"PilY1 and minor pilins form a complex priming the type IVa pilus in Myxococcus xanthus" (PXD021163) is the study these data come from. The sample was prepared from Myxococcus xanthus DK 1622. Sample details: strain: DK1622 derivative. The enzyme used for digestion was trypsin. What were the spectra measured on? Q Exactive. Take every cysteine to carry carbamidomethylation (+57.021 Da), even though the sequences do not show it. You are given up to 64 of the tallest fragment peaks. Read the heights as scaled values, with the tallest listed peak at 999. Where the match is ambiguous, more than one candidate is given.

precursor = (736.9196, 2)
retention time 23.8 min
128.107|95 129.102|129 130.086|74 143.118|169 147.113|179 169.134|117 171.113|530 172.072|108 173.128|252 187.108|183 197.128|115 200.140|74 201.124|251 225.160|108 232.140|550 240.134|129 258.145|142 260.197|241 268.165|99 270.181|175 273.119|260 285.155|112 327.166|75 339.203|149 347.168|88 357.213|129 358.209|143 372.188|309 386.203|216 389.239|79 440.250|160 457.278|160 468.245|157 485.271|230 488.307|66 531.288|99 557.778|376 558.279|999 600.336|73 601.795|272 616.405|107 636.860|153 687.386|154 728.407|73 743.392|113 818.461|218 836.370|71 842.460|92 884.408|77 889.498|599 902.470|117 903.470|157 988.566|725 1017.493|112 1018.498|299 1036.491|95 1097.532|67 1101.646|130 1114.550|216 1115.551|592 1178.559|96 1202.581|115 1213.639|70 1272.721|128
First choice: VTGNIVASDKVELK (near certain)
PTMs: none
Precursor error: +0.0 ppm
Intensity explained: 45%
Bond coverage: 12 of 13
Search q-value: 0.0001
From protein: Bactofilin BacO (bacO, Q1D3H1)
Order taken from the database: S8-D9
Ion assignments: 147.113 -> y1+, 260.197 -> y2+, 389.239 -> y3+, 488.307 -> y4+, 616.405 -> y5+, 818.461 -> y7+, 889.498 -> y8+, 988.566 -> y9+, 1101.646 -> y10+, 1272.721 -> y12+, 636.860 -> y12++, 687.386 -> y13++, 201.124 -> b2+, 258.145 -> b3+, 372.188 -> b4+, 485.271 -> b5+, 1213.639 -> b12+, 129.102 -> y1-H2O+, 130.086 -> y1-NH3+, 240.134 -> b3-H2O+, 468.245 -> b5-NH3+, 173.128 -> a2+, 457.278 -> a5+, 728.407 -> precursor-NH3++, 273.119 -> internal TGN, 285.155 -> internal GNI, 339.203 -> internal KVE-H2O, 357.213 -> internal KVE, 386.203 -> internal TGNI
Likely also present: VPVAASITATSEDGR (2+), giving 197.128 -> b2+, 232.140 -> y2+, 347.168 -> y3+, 836.370 -> y8+, 1036.491 -> y10+, 1178.559 -> y12+